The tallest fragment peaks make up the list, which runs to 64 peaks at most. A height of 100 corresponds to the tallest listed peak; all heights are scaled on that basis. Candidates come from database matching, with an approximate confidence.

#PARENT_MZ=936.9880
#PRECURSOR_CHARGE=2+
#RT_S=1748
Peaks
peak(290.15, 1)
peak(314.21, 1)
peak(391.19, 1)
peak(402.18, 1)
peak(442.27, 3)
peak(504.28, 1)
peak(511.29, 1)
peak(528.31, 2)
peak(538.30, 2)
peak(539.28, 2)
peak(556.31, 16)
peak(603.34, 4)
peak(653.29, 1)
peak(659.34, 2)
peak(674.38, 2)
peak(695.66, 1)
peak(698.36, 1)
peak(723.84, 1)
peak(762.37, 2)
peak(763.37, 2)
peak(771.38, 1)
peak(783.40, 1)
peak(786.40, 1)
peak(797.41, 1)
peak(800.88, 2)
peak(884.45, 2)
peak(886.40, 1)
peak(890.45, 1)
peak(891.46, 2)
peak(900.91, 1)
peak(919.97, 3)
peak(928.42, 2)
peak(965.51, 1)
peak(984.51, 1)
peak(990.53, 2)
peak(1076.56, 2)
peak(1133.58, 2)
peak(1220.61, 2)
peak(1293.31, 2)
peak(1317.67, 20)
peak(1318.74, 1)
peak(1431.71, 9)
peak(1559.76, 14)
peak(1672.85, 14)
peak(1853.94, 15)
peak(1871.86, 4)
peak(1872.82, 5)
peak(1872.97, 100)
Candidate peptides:
  TVIQNPSGSVTDAVITDR (0.99)
Modifications: none
Calculated monoisotopic mass: 1871.9589 Da
Precursor error: +1.4 ppm
Intensity explained: 80%
Bonds covered: 14 of 17
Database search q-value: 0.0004
Explained peaks:
* 1872.97 = precursor
* 1317.67 = y13
* 556.31 = b5
* 1672.85 = y16
* 1559.76 = y15
* 1431.71 = y14
* 603.34 = y5
* 442.27 = b4
* 659.34 = y13 2+
* 1076.56 = y10
* 538.30 = b5-H2O
* 1133.58 = y11
* 884.45 = b9
* 1220.61 = y12
* 539.28 = b5-NH3
* 528.31 = a5
* 891.46 = y8 isotope
* 674.38 = y6
* 391.19 = y3
* 890.45 = y8
* 797.41 = b8
* 504.28 = y4
* 314.21 = b3
* 771.38 = y15-H2O 2+
* 965.51 = b10-H2O
* 290.15 = y2

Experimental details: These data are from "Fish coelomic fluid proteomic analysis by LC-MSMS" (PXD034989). Conditions of this sample: organism: Oncorhynchus mykiss. enzyme=trypsin. Source instrument: timsTOF Pro.